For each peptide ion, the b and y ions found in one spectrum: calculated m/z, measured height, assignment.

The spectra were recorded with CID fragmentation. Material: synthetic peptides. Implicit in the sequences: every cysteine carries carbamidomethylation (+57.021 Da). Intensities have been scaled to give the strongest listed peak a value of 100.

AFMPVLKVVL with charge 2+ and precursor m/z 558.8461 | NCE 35
219.113   13 b(2)
231.170   6 y(2)
286.213   1 y(5)^2
330.239   1 y(3)
350.153   16 b(3)
384.273   15 y(7)^2
394.230   1 b(7)^2
443.765   13 b(8)^2
447.206   1 b(4)
449.793   50 y(8)^2
458.334   6 y(4)
493.299   100 b(9)^2
523.328   1 y(9)^2
546.274   2 b(5)
571.418   3 y(5)
659.359   10 b(6)
670.486   1 y(6)
767.539   82 y(7)
787.453   4 b(7)
886.522   25 b(8)
898.579   8 y(8)
985.590   28 b(9)
1045.648   1 y(9)

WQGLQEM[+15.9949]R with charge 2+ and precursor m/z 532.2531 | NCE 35
175.119   3 y(1)
315.145   29 b(2)
322.154   5 y(2)
372.167   4 b(3)
375.184   1 y(6)^2
439.213   4 y(7)^2
451.197   8 y(3)
485.251   5 b(4)
579.255   14 y(4)
613.309   2 b(5)
692.340   4 y(5)
742.352   3 b(6)
749.361   100 y(6)
877.420   2 y(7)
889.387   1 b(7)

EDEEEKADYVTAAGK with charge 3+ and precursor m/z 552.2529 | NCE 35
204.134   3 y(2)
224.132   4 y(5)^2
245.077   1 b(2)
273.666   6 y(6)^2
275.171   6 y(3)
346.208   18 y(4)
355.198   9 y(7)^2
374.119   1 b(3)
380.653   1 b(6)^2
412.711   4 y(8)^2
416.172   1 b(7)^2
447.256   100 y(5)
448.230   19 y(9)^2
473.685   3 b(8)^2
503.162   4 b(4)
512.277   13 y(10)^2
546.325   20 y(6)
555.217   1 b(9)^2
576.798   20 y(11)^2
604.751   4 b(10)^2
632.205   6 b(5)
641.320   15 y(12)^2
655.275   1 b(11)^2
705.841   13 y(13)^2
709.388   14 y(7)
726.312   1 b(13)^2
754.823   1 b(14)^2
760.300   1 b(6)
763.354   1 y(14)^2
824.415   5 y(8)
831.337   1 b(7)
895.452   1 y(9)
946.364   1 b(8)
1023.547   1 y(10)
1109.427   1 b(9)
1208.495   1 b(10)

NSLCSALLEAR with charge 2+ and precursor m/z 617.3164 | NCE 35
175.119   1 y(1)
202.082   7 b(2)
246.156   17 y(2)
301.187   1 y(5)^2
315.166   29 b(3)
375.199   40 y(3)
380.222   1 y(7)^2
460.237   8 y(8)^2
475.197   12 b(4)
488.283   43 y(4)
516.779   39 y(9)^2
560.295   9 y(10)^2
562.229   8 b(5)
601.367   36 y(5)
633.266   6 b(6)
672.404   20 y(6)
746.350   12 b(7)
759.436   61 y(7)
859.434   14 b(8)
919.467   100 y(8)
988.477   10 b(9)
1032.551   25 y(9)
1059.514   4 b(10)
1119.583   1 y(10)

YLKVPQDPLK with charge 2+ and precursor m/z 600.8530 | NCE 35
260.197   1 y(2)
277.155   4 b(2)
301.189   1 b(5)^2
349.198   1 y(6)^2
357.250   26 y(3)
365.218   1 b(6)^2
398.732   1 y(7)^2
405.250   14 b(3)
462.779   31 y(8)^2
471.258   1 b(8)^2
472.277   2 y(4)
504.318   55 b(4)
519.321   5 y(9)^2
527.800   1 b(9)^2
697.388   100 y(6)
729.429   1 b(6)
796.456   36 y(7)
844.456   24 b(7)
924.551   17 y(8)
941.509   1 b(8)
1037.635   1 y(9)
1054.593   3 b(9)

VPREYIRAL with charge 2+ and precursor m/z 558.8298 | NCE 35
197.128   3 b(2)
203.139   3 y(2)
236.666   1 y(4)^2
318.197   4 y(5)^2
323.171   1 b(5)^2
353.230   9 b(3)
359.240   7 y(3)
379.713   1 b(6)^2
382.719   1 y(6)^2
457.764   100 b(7)^2
460.769   35 y(7)^2
472.324   12 y(4)
482.272   12 b(4)
493.283   49 b(8)^2
509.296   30 y(8)^2
635.388   21 y(5)
645.336   7 b(5)
758.420   19 b(6)
764.430   33 y(6)
914.521   1 b(7)
920.531   2 y(7)
985.558   4 b(8)
1017.584   1 y(8)

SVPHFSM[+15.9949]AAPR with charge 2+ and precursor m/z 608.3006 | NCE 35
175.119   1 y(1)
187.108   1 b(2)
272.172   2 y(2)
281.144   1 y(5)^2
284.160   1 b(3)
284.648   1 b(5)^2
328.164   1 b(6)^2
343.209   1 y(3)
414.246   1 y(4)
421.219   1 b(4)
437.200   1 b(8)^2
466.724   2 y(8)^2
515.250   100 y(9)^2
521.245   1 b(10)^2
561.281   1 y(5)
564.785   1 y(10)^2
568.288   1 b(5)
648.313   3 y(6)
655.320   1 b(6)
795.382   5 y(7)
802.355   1 b(7)
873.392   1 b(8)
932.441   1 y(8)
944.429   2 b(9)
1029.493   3 y(9)
1041.482   1 b(10)